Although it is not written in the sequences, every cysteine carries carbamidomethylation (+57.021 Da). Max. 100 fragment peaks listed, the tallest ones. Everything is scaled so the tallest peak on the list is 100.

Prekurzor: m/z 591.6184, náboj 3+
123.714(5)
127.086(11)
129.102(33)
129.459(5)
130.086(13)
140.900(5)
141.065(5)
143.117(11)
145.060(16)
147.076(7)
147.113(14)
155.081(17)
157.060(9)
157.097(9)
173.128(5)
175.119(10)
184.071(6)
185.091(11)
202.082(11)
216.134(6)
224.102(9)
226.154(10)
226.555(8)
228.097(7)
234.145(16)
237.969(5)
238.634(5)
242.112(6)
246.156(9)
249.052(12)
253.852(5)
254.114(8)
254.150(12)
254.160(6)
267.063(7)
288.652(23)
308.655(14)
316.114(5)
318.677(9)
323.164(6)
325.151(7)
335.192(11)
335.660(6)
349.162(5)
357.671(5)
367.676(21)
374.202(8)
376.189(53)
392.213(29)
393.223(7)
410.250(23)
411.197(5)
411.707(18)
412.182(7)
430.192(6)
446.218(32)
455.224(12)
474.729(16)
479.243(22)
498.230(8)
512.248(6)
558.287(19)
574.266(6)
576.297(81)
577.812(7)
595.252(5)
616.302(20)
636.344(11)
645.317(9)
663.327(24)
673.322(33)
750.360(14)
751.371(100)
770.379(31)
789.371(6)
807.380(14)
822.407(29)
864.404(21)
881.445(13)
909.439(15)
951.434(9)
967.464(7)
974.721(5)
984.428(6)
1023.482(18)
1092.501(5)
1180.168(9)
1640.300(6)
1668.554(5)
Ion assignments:
y1 +K	147.113
y2 +S	234.145
y3 +T	335.192
y4 +G	392.213
y5 +S	479.243
y6 +P	576.297
y6++	288.652
y7 +S	663.327
y8 +S	750.360
y9 +G	807.380
y10 +G	864.404
y11 +S	951.434
b2 +[Delta:H(2)C(2)]-VQ	254.150
b3 +R	410.250
b5 +PE	636.344
b5++	318.677
b6 +D	751.371
b6++	376.189
b7 +A	822.407
b7++	411.707
b8 +S	909.439
b8++	455.224
b10 +GG	1023.482
b10++	512.248
y1-H2O	129.102
y1-NH3	130.086
y2-H2O	216.134
y4-H2O	374.202
y6-H2O	558.287
y7-H2O	645.317
y7-H2O++	323.164
y9-H2O	789.371
b3-NH3	393.223
b6-NH3++	367.676
b8-H2O++	446.218
b9-H2O++	474.729
b11-H2O	1092.501
a2	226.154
a8	881.445
int(SG)	145.060
int(SP-CO)	157.097
int(SGG-H2O)	184.071
int(SP)	185.091
int(SGG)	202.082
int(PSG-H2O)	224.102
int(PSG)	242.112
int(RP)	254.160
int(EDA)	316.114
int(PSGTS)	430.192
int(RPED)	498.230
Suggested sequence: [Delta:H(2)C(2)]-VQRPEDASGGSSPSGTSK (0.90)
Monoisotopic mass: 1771.8337 Da
Precursor error: -0.2 ppm
Intensity explained: 72%
Protein's organism: Homo sapiens

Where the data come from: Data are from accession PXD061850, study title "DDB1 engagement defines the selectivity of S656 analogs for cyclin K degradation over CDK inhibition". The sample was sourced from Homo sapiens. Experimental condition: strain: OCI-AML5; material: cells. The enzyme used for digestion was trypsin. Tandem mass spectra were obtained on Q Exactive HF by means of HCD fragmentation.